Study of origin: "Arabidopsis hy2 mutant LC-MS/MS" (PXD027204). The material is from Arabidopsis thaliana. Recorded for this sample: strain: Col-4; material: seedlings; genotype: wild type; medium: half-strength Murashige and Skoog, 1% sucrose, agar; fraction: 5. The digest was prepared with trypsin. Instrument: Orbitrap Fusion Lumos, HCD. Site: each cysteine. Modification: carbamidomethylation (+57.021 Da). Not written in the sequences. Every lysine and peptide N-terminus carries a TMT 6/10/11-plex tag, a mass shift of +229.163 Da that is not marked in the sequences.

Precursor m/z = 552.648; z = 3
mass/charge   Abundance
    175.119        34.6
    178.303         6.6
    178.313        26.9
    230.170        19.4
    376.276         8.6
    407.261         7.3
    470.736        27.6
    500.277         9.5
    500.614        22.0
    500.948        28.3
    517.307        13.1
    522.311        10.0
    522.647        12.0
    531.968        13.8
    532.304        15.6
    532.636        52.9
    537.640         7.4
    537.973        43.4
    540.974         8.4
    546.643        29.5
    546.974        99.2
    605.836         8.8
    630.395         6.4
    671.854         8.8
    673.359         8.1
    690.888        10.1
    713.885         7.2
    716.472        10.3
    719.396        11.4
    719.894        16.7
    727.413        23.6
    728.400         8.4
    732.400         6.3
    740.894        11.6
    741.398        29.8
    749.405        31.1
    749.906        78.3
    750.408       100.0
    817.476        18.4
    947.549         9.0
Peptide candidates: unidentified
Neutral mass: 1654.922 Da